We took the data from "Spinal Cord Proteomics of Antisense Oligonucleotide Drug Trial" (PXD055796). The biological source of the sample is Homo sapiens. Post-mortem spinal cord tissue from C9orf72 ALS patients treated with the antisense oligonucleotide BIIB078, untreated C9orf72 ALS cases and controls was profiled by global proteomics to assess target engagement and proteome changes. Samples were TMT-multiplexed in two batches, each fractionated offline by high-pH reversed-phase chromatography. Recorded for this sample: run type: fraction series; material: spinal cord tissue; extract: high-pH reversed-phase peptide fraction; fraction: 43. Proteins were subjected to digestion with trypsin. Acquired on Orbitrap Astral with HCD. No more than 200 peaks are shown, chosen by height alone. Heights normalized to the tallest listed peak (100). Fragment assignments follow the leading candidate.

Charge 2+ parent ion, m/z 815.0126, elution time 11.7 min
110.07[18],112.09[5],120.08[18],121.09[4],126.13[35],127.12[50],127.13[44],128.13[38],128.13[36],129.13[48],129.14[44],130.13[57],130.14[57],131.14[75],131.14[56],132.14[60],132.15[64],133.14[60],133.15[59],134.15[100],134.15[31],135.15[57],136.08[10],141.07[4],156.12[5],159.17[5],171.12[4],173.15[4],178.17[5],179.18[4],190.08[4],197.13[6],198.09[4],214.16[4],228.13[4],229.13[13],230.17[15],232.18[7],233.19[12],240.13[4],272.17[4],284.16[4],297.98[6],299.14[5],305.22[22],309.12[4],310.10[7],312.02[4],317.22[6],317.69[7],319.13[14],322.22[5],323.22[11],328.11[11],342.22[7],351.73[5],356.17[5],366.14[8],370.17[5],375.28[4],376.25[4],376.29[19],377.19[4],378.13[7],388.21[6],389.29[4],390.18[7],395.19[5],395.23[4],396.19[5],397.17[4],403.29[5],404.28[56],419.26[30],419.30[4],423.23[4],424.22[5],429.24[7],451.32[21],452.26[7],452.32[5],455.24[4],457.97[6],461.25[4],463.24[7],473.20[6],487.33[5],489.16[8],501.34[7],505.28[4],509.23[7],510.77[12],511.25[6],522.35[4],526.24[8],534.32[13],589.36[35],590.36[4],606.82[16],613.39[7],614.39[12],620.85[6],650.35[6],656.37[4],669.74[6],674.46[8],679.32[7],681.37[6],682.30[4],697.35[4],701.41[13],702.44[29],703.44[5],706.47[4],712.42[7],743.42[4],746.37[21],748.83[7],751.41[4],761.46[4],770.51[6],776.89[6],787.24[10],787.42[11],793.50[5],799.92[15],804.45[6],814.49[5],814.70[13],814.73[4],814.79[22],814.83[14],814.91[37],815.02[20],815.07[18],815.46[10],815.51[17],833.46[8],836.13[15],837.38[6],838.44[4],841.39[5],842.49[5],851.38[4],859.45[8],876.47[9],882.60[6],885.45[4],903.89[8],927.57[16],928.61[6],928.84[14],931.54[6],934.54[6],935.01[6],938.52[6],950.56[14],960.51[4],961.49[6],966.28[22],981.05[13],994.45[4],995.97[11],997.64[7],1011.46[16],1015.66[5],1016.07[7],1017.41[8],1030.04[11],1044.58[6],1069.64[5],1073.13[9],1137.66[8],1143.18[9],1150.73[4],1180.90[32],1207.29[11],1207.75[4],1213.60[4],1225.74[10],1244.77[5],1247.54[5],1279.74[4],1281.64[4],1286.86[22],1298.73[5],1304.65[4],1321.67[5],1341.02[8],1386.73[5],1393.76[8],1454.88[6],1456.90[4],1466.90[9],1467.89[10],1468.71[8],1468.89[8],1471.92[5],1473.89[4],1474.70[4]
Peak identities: 451.32 (y1); 614.39 (y2); 701.41 (y3); 927.57 (y5); 1225.74 (y8); 613.39 (y8^2+); 404.28 (b1); 589.36 (b3); 702.44 (b4); 928.61 (b6); 1015.66 (b7); 1137.66 (y7-NH3); 1207.75 (y8-H2O); 997.64 (b7-H2O); 376.29 (a1); 136.08 (imm(Y)); 305.22 (tag ion); 126.13 (tag reporter); 127.12 (tag reporter); 127.13 (tag reporter); 128.13 (tag reporter); 128.13 (tag reporter); 129.13 (tag reporter); 129.14 (tag reporter); 130.13 (tag reporter); 130.14 (tag reporter); 131.14 (tag reporter); 131.14 (tag reporter); 132.14 (tag reporter); 132.15 (tag reporter); 133.14 (tag reporter); 133.15 (tag reporter); 134.15 (tag reporter); 134.15 (tag reporter); 135.15 (tag reporter); 452.32 (y1 isotope); 590.36 (b3 isotope)
Best hit: [+304.2071]-VANIILSYK[+304.2071]
Estimated confidence: 0.99
Modifications: a TMTpro tag on the N-terminus and a TMTpro tag on K9
Monoisotopic mass: 1628.0158 Da
Backbone bonds with an ion: 6 of 8
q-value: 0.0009
Species: Homo sapiens
Precursor neutral mass: 1628.011 Da
Order not fixed by the main ion series: A2-N3